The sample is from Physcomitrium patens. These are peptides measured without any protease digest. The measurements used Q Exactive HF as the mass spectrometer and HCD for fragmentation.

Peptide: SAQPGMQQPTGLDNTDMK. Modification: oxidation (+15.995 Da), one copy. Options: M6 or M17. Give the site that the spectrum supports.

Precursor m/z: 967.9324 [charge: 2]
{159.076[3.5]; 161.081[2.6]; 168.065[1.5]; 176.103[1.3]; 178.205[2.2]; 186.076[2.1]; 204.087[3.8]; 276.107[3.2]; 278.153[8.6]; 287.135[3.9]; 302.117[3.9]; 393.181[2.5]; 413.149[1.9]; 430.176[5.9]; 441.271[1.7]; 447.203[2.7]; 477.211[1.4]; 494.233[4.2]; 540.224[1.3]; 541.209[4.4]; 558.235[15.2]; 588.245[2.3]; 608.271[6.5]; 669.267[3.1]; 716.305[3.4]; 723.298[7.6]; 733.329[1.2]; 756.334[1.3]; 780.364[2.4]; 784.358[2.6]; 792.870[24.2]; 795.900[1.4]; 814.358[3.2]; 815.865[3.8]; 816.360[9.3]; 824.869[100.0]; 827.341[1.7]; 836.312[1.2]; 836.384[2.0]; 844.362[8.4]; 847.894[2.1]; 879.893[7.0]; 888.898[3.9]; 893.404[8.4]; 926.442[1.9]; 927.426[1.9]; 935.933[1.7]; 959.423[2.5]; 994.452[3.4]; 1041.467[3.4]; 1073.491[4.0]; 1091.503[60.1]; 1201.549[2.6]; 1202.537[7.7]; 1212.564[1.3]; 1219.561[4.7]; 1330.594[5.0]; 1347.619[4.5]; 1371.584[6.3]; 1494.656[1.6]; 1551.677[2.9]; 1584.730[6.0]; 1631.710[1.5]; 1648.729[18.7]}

Localized to M6: SAQPGM(ox)QQPTGLDNTDMK. It is M6, and not M17, that fits y2 at 278.153, b8 at 844.362 and y10 at 1091.503.

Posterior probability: 0.99
Explained peaks: 824.869 is y15^2+ | 1091.503 is y10 | 792.870 is y15-64^2+ | 1648.729 is y15 | 558.235 is PGM(ox)QQ internal | 816.360 is y15-17^2+ | 278.153 is y2 | 844.362 is b8 | 893.404 is y8 | 1202.537 is y11-17 | 723.298 is y6 | 879.893 is y16-18^2+ | 608.271 is y5 | 1584.730 is y15-64 | 430.176 is QPGM(ox) internal | 1330.594 is y12-17 | 1219.561 is y11 | 1347.619 is y12 | 494.233 is y4 | 1073.491 is y10-18 | 302.117 is PGM(ox) internal | 287.135 is b3 | 888.898 is y16^2+ | 815.865 is y15-18^2+ | 159.076 is b2 | 716.305 is b7 | 994.452 is y9 | 1551.677 is y14 | 1201.549 is y11-18 | 959.423 is prec-17^2+ | 393.181 is y3 | 780.364 is b8-64 | 588.245 is b6 | 836.384 is y7 | 935.933 is prec-64^2+ | 827.341 is b8-17 | 1494.656 is y13 | 1631.710 is y15-17 | 1212.564 is b12